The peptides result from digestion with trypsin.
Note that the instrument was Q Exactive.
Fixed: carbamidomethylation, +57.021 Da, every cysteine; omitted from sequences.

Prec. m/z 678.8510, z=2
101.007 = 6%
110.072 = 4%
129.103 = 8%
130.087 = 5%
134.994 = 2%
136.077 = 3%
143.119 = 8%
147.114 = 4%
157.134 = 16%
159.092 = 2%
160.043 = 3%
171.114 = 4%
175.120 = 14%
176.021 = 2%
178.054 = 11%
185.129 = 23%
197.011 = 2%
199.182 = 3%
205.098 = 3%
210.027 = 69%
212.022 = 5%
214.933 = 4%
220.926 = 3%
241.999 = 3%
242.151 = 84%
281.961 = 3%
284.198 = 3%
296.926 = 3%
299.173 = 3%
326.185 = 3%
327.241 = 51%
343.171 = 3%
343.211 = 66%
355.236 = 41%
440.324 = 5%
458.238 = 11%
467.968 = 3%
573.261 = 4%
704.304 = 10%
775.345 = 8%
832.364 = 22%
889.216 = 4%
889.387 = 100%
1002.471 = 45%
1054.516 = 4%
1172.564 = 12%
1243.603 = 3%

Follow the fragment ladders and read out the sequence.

In neutral form, the 2+ precursor at m/z 678.8510 has a mass of 1355.687 Da.

In the y series, reading runs from the C-terminus and begins at water plus a proton (19.018):
y1 175.120: +156.102 = R
y3 343.211: +168.091 = a gap consistent with A + P
y4 458.238: +115.027 = D
y5 573.261: +115.023 = D
y6 704.304: +131.043 = M
y7 775.345: +71.041 = A
y8 832.364: +57.019 = G
y9 889.387: +57.023 = G
y10 1002.471: +113.084 = L/I
y ion 1243.603: +241.132 = a gap consistent with L/I + Q
Going from the last y ion to the whole peptide (MH+): 113.09 = L/I

Starting from a proton (1.007), the b series reads from the N-terminus:
b2 185.129: +184.122 = a gap consistent with A + L/I
b3 242.151: +57.022 = G
b4 355.236: +113.085 = L/I

The complement of y 1243.603 lies 71.03 from b 185.129: A

Sequence with mass gaps: LAGLLGGAMDD<168.091>R. L is written for L/I.

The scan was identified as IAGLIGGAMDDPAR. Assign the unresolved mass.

168.091: PA, 168.090 by calculation
The whole peptide comes to 1355.687 Da, against 1355.687 measured.

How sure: near certain, 99%
Assigned peaks:
m/z 143.12: internal GL-28
m/z 157.13: a2
m/z 171.11: internal GL
m/z 175.12: y1
m/z 185.13: b2
m/z 242.15: b3
m/z 284.20: internal GLI
m/z 299.17: internal IGGA
m/z 326.19: y3-17
m/z 327.24: a4
m/z 343.21: y3
m/z 355.24: b4
m/z 458.24: y4
m/z 573.26: y5
m/z 704.30: y6
m/z 775.35: y7
m/z 832.36: y8
m/z 889.39: y9
m/z 1002.47: y10
m/z 1243.60: y13